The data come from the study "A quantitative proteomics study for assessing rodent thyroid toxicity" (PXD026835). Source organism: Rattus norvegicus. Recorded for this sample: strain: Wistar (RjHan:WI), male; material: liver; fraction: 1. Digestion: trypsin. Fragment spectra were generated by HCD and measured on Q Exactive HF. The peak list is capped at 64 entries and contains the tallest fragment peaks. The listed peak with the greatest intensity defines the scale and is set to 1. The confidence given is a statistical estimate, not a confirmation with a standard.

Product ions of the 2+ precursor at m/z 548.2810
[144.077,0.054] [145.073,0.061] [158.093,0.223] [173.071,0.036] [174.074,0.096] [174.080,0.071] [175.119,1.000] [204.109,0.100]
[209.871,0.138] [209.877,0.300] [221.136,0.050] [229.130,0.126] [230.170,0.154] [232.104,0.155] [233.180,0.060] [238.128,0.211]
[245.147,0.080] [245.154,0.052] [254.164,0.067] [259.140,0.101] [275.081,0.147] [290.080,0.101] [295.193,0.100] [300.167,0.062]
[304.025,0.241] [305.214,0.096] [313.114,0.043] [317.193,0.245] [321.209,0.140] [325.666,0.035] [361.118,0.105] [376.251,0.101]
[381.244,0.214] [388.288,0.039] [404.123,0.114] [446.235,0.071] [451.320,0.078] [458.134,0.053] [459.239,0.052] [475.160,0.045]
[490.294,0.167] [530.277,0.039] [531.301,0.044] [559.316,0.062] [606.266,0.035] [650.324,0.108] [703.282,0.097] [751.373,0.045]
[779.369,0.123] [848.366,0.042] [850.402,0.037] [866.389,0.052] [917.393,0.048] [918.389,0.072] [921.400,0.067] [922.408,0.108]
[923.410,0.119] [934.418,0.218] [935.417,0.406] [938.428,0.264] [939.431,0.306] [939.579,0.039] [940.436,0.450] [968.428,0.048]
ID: (tmtpro)-ANC(cam)EAAR
Est. probability: 99%
Modified residues: a TMTpro tag on the N-terminus and carbamidomethylation on C3; Molecular formula: C37[13C]7H75N13[15N]2O15S; Calculated mass: 1094.5463 Da; Error: +1.0 ppm; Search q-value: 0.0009; From protein: Vigilin (Hdlbp, Q9Z1A6); Location: 634-640; Taxon: Rattus norvegicus; Observed mass: 1094.547 Da
Assignments: 175.12 y1, 317.19 y3, 446.24 y4, 606.27 y5, 376.25 b1, 490.29 b2, 650.32 b3, 779.37 b4, 850.40 b5, 158.09 y1-NH3, 229.13 y2-NH3, 300.17 y3-NH3, 703.28 y6-NH3, 751.37 a4, 361.12 int. C(cam)EA, 404.12 int. NC(cam)E, 475.16 int. NC(cam)EA, 305.21 cleaved tag